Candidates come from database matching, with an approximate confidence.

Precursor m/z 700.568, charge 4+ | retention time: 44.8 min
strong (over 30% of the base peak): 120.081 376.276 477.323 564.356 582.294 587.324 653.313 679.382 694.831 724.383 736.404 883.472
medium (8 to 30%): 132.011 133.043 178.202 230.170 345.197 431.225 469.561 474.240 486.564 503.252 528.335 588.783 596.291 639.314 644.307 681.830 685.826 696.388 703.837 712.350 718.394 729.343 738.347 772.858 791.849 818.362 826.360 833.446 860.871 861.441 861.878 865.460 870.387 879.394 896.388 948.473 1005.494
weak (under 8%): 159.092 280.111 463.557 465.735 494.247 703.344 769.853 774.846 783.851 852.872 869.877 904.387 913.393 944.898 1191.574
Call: no confident match
Neutral mass: 2798.243 Da

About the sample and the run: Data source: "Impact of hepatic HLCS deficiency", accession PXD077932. This sample is of Mus musculus origin. Conditions of this sample: run type: fraction series; material: liver; genotype: Hlcs floxed; time: 24 h fasted; tmt mix: eGFP-injected control and iCre-injected Hlcs liver knockout; fraction: 16. The peptides result from digestion with trypsin. The mass spectrometer used was Orbitrap Fusion Lumos, with HCD as the fragmentation method.